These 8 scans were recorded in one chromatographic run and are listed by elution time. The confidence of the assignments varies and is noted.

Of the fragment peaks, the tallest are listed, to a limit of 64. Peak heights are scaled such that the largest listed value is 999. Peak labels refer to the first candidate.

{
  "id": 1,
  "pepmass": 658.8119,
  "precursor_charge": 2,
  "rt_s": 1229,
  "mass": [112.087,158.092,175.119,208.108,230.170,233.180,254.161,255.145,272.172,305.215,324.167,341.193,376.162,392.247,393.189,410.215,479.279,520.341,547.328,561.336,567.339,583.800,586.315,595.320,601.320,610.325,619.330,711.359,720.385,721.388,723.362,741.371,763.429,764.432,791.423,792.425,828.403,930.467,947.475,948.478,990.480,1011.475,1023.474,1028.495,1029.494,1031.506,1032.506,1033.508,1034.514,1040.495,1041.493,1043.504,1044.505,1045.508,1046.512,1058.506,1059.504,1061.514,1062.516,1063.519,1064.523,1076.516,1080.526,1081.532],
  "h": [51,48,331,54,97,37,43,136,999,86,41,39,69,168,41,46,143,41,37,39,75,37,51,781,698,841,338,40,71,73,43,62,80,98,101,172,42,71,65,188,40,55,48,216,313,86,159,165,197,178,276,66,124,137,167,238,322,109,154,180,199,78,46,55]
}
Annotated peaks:
m/z 175.119: y1 +R
m/z 272.172: y2 +P
m/z 392.247: b1 +[+304.2071]-S
m/z 479.279: b2 +S
m/z 720.385: b5 +PSG
m/z 791.423: b6 +A
m/z 158.092: y1-NH3
m/z 254.161: y2-H2O
m/z 255.145: y2-NH3
m/z 341.193: y3-H3PO4
m/z 947.475: b8-H3PO4
m/z 763.429: a6
m/z 112.087: imm(R-NH3)
m/z 305.215: intact tag
Proposed peptides:
* [+304.2071]-SSPSGASS[+79.9663]PR (98%)
Chemical formula: C44[13C]7H87N14[15N]2O22P
Theoretical neutral mass: 1315.6094 Da
Protein match: E3 ubiquitin-protein ligase MYCBP2 (MYCBP2, O75592)
Protein's organism: Homo sapiens
Neutral mass: 1315.609 Da

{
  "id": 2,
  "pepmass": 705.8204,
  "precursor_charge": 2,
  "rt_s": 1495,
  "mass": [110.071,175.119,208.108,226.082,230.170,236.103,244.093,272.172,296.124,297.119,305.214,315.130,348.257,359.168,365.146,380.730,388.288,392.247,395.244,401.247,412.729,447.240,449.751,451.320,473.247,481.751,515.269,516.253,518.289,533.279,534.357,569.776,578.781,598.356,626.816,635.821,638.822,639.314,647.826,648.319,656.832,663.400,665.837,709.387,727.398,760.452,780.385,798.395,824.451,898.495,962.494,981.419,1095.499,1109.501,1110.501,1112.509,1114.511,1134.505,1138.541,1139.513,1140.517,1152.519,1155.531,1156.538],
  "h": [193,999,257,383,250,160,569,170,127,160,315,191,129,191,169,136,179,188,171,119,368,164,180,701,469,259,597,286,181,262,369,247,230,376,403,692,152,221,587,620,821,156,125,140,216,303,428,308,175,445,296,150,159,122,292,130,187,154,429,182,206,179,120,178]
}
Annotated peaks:
m/z 175.119: y1 +R
m/z 392.247: b1 +[+304.2071]-S
m/z 798.395: b5
m/z 515.269: y4-H3PO4
m/z 518.289: b3-H2O
m/z 780.385: b5-H2O
m/z 1138.541: b8-H3PO4
m/z 569.776: b8-H3PO4^2
m/z 656.832: prec-H3PO4^2
m/z 305.214: intact tag
Proposed peptides:
* [+304.2071]-SGSFDS[+79.9663]RDR (65%)
* [+304.2071]-SGS[+79.9663]FDSRDR (20%)
The fragments leave the site open.
Protein match: Zinc finger CCCH domain-containing protein 13 (ZC3H13, Q5T200)
Protein's organism: Homo sapiens
Neutral mass: 1409.626 Da

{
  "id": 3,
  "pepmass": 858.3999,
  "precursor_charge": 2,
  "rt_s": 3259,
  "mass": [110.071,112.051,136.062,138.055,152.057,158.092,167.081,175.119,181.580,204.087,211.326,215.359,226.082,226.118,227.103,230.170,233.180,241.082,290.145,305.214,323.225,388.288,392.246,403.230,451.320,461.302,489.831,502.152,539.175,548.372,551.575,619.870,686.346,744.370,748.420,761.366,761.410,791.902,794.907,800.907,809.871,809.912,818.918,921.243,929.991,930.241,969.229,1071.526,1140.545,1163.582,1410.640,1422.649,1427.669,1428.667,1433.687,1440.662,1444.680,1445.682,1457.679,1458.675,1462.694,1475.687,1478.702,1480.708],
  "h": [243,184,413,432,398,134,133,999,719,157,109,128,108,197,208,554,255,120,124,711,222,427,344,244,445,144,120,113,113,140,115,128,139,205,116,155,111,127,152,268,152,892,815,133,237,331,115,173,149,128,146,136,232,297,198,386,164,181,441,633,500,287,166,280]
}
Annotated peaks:
m/z 175.119: y1 +R
m/z 290.145: y2 +D
m/z 403.230: y3 +L
m/z 686.346: y6 +GPE
m/z 392.246: b1 +[+304.2071]-S
m/z 158.092: y1-NH3
m/z 761.410: b5-H3PO4
m/z 305.214: intact tag
Proposed peptides:
* [+304.2071]-SSS[+79.9663]NVNGGPELDR (45%)
* [+304.2071]-SS[+79.9663]SNVNGGPELDR (40%)
The fragments leave the site open.
Protein match: Serine/threonine-protein kinase DCLK2 (DCLK2, Q8N568)
Protein's organism: Homo sapiens
Neutral mass: 1714.785 Da

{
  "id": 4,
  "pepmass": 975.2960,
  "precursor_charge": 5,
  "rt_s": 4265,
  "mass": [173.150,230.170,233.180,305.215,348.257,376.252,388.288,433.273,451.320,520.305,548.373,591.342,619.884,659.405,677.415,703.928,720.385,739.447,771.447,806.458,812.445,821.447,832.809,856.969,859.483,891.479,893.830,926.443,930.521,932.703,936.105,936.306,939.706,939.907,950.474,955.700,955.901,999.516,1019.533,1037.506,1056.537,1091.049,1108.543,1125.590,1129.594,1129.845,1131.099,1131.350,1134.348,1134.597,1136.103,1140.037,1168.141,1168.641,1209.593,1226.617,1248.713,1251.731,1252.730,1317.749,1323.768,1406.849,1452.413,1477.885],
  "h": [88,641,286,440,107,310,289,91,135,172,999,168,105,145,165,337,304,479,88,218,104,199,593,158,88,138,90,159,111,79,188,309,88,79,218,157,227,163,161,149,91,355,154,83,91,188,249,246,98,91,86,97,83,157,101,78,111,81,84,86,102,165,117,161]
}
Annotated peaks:
m/z 451.320: y1 +K[+304.2071]
m/z 548.373: y2 +P
m/z 720.385: y11^2
m/z 821.447: y13^2 +TT
m/z 812.445: y13-H2O^2
m/z 955.700: prec-H3PO4^5
m/z 305.215: intact tag
m/z 955.901: prec-H3PO4^5 M+1
Proposed peptides:
* [+304.2071]-T[+79.9663]ST[+79.9663]PGPAQSTISPEISTETITRISTPLTTTGSAEMTITPK[+304.2071] (25%)
* [+304.2071]-T[+79.9663]S[+79.9663]TPGPAQSTISPEISTETITRISTPLTTTGSAEMTITPK[+304.2071] (10%)
* [+304.2071]-T[+79.9663]STPGPAQSTISPEISTETITRISTPLTTTGSAEMTIT[+79.9663]PK[+304.2071] (5%)
* [+304.2071]-TST[+79.9663]PGPAQSTISPEISTETIT[+79.9663]RISTPLTTTGSAEMTITPK[+304.2071] (5%)
* another sequence or form (55%)
The fragments leave the site open.
Neutral mass: 4871.444 Da

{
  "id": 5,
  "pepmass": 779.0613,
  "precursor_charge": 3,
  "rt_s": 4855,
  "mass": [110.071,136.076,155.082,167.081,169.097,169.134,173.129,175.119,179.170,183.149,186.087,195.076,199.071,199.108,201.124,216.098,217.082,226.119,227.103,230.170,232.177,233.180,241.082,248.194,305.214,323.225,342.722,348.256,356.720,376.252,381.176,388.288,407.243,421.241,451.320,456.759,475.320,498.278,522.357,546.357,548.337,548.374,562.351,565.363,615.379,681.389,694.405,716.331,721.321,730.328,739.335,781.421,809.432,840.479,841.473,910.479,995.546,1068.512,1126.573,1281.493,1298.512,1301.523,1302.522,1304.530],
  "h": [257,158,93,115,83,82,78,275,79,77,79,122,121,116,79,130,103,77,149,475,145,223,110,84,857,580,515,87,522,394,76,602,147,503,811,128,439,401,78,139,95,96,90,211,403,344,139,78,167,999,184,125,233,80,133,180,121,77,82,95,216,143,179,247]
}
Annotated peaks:
m/z 451.320: y1 +K[+304.2071]
m/z 565.363: y2 +N
m/z 694.405: y3 +E
m/z 809.432: y4 +D
m/z 910.479: y5 +T
m/z 376.252: b1 +[+304.2071]-A
m/z 475.320: b2 +V
m/z 546.357: b3 +A
m/z 548.337: y2-NH3
m/z 615.379: b4-H3PO4
m/z 841.473: b6-H3PO4
m/z 348.256: a1
m/z 305.214: intact tag
Proposed peptides:
* [+304.2071]-AVAS[+79.9663]PEATVSQTDENK[+304.2071] (99%)
Chemical formula: C83[13C]14H162N21[15N]4O38P
Theoretical neutral mass: 2334.1601 Da
Neutral mass: 2334.162 Da

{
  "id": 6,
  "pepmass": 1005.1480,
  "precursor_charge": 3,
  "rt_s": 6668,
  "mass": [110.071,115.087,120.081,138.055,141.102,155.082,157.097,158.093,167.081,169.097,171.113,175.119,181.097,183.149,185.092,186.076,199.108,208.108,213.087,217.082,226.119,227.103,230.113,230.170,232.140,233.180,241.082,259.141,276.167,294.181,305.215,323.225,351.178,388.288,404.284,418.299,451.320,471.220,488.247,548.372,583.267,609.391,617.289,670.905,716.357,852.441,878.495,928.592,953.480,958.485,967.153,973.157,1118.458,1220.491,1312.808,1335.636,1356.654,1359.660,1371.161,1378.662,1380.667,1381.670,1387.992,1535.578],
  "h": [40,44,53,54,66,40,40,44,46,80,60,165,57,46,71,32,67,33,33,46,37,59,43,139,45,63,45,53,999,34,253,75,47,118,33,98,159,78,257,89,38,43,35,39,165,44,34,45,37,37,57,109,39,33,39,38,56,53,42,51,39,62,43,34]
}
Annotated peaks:
m/z 175.119: y1 +R
m/z 276.167: y2 +T
m/z 488.247: y4 +PD
m/z 617.289: y5 +E
m/z 716.357: y6 +V
m/z 418.299: b1 +[+304.2071]-L
m/z 670.905: b10^2
m/z 158.093: y1-NH3
m/z 259.141: y2-NH3
m/z 471.220: y4-NH3
m/z 155.082: int(GP)
m/z 171.113: int(PT-CO)
m/z 181.097: int(PT-H2O)
m/z 185.092: int(PD-CO)
m/z 199.108: int(PT)
m/z 213.087: int(PD)
m/z 217.082: int(SE)
m/z 227.103: int(EP)
m/z 120.081: imm(F)
m/z 305.215: intact tag
Proposed peptides:
* [+304.2071]-LGPGRPLPTFPTSEC[+57.0215]TS[+79.9663]DVEPDTR (30%)
* [+304.2071]-LGPGRPLPTFPTSEC[+57.0215]T[+79.9663]SDVEPDTR (25%)
* [+304.2071]-LGPGRPLPTFPTS[+79.9663]EC[+57.0215]TSDVEPDTR (20%)
* [+304.2071]-LGPGRPLPTFPT[+79.9663]SEC[+57.0215]TSDVEPDTR (10%)
The fragments leave the site open.
Protein match: ATP-dependent RNA helicase DDX54 (DDX54, Q8TDD1)
Protein's organism: Homo sapiens
Neutral mass: 3012.422 Da

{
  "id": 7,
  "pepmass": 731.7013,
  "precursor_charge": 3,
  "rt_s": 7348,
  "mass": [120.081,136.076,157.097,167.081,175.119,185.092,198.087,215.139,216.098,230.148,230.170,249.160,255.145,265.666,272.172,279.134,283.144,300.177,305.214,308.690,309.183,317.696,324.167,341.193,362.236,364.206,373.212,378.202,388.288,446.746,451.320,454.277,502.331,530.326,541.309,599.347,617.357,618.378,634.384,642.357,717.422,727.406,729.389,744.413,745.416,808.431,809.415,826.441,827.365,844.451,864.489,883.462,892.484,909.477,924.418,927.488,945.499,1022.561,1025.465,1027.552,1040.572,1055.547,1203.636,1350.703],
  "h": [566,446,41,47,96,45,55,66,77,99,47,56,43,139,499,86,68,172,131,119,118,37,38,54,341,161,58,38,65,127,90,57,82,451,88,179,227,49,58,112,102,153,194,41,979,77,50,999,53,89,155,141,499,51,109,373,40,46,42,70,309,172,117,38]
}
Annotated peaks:
m/z 175.119: y1 +R
m/z 272.172: y2 +P
m/z 827.365: y7
m/z 924.418: y8 +P
m/z 1025.465: y9 +T
m/z 362.236: b1 +[+304.2071]-G
m/z 530.326: b3 +PA
m/z 617.357: b4 +S
m/z 745.416: b5 +Q
m/z 892.484: b6 +F
m/z 1055.547: b7 +Y
m/z 255.145: y2-NH3
m/z 341.193: y3-H3PO4
m/z 454.277: y4-H3PO4
m/z 541.309: y5-H3PO4
m/z 642.357: y6-H3PO4
m/z 729.389: y7-H3PO4
m/z 826.441: y8-H3PO4
m/z 927.488: y9-H3PO4
m/z 1040.572: y10-H3PO4
m/z 1203.636: y11-H3PO4
m/z 1350.703: y12-H3PO4
m/z 599.347: b4-H2O
m/z 727.406: b5-H2O
m/z 502.331: a3
m/z 717.422: a5
m/z 864.489: a6
m/z 1027.552: a7
m/z 157.097: int(PS-CO)
m/z 167.081: int(PS-H2O)
m/z 185.092: int(PS)
m/z 198.087: int(SQ-H2O)
m/z 215.139: int(IT)
m/z 216.098: int(SQ)
m/z 378.202: int(YIT)
m/z 120.081: imm(F)
m/z 136.076: imm(Y)
m/z 305.214: intact tag
Proposed peptides:
* [+304.2071]-GPASQFYITPSTSLS[+79.9663]PR (99%)
Chemical formula: C89[13C]7H151N22[15N]2O32P
Theoretical neutral mass: 2192.0839 Da
Protein match: YLP motif-containing protein 1 (YLPM1, P49750)
Protein's organism: Homo sapiens
Neutral mass: 2192.082 Da

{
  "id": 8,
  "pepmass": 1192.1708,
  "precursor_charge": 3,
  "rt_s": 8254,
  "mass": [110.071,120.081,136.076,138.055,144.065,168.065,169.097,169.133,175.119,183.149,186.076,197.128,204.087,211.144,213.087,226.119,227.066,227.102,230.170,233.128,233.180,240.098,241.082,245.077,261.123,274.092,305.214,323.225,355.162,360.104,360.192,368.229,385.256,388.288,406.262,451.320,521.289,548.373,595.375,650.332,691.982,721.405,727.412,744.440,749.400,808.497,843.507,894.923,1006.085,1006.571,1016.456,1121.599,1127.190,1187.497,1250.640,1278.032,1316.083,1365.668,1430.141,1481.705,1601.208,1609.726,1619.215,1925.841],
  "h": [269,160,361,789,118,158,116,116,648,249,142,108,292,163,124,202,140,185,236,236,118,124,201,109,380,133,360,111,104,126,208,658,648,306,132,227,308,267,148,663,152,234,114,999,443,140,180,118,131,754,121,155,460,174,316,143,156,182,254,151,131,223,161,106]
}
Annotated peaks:
m/z 175.119: y1 +R
m/z 385.256: y3 +PL
m/z 744.440: y6 +PYV
m/z 843.507: y7 +V
m/z 1006.571: y8 +Y
m/z 1121.599: y9 +D
m/z 1250.640: y10 +E
m/z 1365.668: y11 +D
m/z 1609.726: y13 +ED
m/z 406.262: b1 +[+304.2071]-T
m/z 521.289: b2 +D
m/z 650.332: b3 +E
m/z 749.400: b4 +V
m/z 368.229: y3-NH3
m/z 727.412: y6-NH3
m/z 721.405: a4
m/z 169.097: int(PA)
m/z 169.133: int(VP-CO)
m/z 183.149: int(PL-CO)
m/z 197.128: int(VP)
m/z 211.144: int(PL)
m/z 226.119: int(PAG)
m/z 227.066: int(DE-H2O)
m/z 233.128: int(PY-CO)
m/z 245.077: int(DE)
m/z 261.123: int(PY)
m/z 360.104: int(DED)
m/z 360.192: int(YVP)
m/z 136.076: imm(Y)
m/z 305.214: intact tag
Proposed peptides:
* [+304.2071]-TDEVPAGGS[+79.9663]RS[+79.9663]EAEDEDDEDYVPYVPLR (90%)
Chemical formula: C139[13C]7H223N35[15N]2O63P2
Theoretical neutral mass: 3573.5034 Da
Protein match: Probable ATP-dependent RNA helicase DDX41 (DDX41, Q9UJV9)
Protein's organism: Homo sapiens
Neutral mass: 3573.491 Da

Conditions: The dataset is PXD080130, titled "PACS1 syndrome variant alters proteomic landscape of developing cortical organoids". Species: Homo sapiens. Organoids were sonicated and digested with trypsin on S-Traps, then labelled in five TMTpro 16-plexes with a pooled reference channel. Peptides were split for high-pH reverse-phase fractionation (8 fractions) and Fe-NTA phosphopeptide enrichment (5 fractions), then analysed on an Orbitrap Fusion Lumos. Conditions of this sample: material: cortical organoids. The sample was digested using trypsin. Spectra were acquired by HCD fragmentation; the instrument was Orbitrap Fusion Lumos.